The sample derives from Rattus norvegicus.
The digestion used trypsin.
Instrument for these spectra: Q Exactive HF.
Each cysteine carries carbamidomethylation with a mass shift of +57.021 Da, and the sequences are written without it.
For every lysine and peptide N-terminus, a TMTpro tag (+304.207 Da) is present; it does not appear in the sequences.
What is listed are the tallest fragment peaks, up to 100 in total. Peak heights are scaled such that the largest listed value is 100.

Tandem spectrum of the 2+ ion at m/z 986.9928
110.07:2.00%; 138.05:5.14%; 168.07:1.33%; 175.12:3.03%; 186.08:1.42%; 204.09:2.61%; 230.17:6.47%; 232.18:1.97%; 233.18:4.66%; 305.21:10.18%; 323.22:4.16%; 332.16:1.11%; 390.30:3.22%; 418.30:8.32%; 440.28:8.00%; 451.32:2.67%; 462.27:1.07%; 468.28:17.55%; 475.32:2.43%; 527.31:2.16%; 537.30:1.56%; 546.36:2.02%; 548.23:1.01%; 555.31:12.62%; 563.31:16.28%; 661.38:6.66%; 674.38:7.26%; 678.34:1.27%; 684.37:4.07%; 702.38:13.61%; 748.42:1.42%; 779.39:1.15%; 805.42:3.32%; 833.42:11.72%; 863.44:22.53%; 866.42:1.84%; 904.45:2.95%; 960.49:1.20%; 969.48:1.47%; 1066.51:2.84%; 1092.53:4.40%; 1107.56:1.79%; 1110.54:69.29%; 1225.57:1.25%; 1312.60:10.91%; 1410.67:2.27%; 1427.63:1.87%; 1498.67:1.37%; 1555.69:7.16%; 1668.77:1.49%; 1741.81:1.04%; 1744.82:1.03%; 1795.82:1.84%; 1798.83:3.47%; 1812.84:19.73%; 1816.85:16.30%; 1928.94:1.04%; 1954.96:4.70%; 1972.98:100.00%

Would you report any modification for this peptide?
No, nothing to report.

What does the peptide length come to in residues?
Peptide length = 16 residues.

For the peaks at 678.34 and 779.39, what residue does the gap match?
Delta = 101.05; match: threonine (T) (residue mass 101.05).

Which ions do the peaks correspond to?
175.12: y1; 462.27: y4; 563.31: y5; 678.34: y6; 779.39: y7; 866.42: y8; 1110.54: y10; 1225.57: y11; 1312.60: y12; 1427.63: y13; 1498.67: y14; 1555.69: y15; 418.30: b1; 475.32: b2; 546.36: b3; 661.38: b4; 748.42: b5; 863.44: b6; 960.49: b7; 1107.56: b8; 1410.67: b11; 332.16: y3-NH3; 1092.53: y10-H2O; 390.30: a1; 1972.98: precursor; 548.23: int(PFSTD); 305.21: tag ion

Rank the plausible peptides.
LGADSDPFSTDTLSSR (high)